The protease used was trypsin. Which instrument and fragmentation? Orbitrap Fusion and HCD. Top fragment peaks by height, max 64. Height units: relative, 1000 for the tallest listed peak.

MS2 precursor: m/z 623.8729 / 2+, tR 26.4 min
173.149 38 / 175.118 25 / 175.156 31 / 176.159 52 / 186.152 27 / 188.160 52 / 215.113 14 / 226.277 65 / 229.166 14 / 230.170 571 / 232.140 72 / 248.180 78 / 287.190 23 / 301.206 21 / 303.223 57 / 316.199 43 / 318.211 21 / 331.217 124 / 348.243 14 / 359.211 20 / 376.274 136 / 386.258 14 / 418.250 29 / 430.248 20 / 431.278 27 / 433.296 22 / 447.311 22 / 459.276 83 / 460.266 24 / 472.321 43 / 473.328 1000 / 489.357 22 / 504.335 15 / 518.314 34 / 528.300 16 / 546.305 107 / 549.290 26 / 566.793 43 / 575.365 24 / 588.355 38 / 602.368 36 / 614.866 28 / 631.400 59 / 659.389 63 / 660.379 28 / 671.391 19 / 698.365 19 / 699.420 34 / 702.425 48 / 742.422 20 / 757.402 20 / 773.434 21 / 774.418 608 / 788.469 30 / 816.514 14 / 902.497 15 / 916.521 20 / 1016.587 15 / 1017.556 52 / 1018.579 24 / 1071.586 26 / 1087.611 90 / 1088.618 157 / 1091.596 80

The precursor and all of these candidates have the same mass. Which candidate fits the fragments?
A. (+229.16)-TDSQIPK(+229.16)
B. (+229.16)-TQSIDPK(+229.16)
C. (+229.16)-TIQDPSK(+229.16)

B, i.e. (+229.16)-TQSIDPK(+229.16).

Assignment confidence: very high, 99%
Peaks accounted for: 230.170: whole tag | 303.223: a1 | 331.217: b1 | 376.274: y1 | 431.278: a2 | 459.276: b2 | 473.328: y2 | 518.314: a3 | 528.300: b3-H2O | 546.305: b3 | 588.355: y3 | 614.866: p-H2O²⁺ | 631.400: a4 | 659.389: b4 | 774.418: b5 | 788.469: y5 | 916.521: y6